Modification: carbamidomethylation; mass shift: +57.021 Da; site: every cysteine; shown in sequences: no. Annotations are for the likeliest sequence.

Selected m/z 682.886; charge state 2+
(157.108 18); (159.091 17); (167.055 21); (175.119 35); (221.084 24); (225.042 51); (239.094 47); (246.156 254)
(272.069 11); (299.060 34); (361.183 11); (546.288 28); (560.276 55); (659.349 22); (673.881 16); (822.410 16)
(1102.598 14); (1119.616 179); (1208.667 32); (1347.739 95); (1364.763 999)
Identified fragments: 175.12 -> y1, 246.16 -> y2, 361.18 -> y3, 1208.67 -> y11, 1119.62 -> b10, 157.11 -> y1-H2O, 1102.60 -> b10-NH3, 673.88 -> prec-H2O(2+), 1364.76 -> prec
Leading candidate: RPNVVPIVEDAR (prob. 0.90)
PTMs: none; Elemental formula: C59H101N19O18; Calculated mass: 1363.7572 Da; Matched intensity: 79%; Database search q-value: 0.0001; Protein match: rRNA 2'-O-methyltransferase fibrillarin (fib-1, Q22053); Position in protein: 238-249; Taxon: Caenorhabditis elegans; Neutral mass: 1363.757 Da

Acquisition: In terms of species, the sample is from Caenorhabditis elegans. Cleaved with trypsin. Instrument of acquisition: Q Exactive. The peak lists were processed by MaxQuant, which moves fragments of known charge to their 1+ m/z.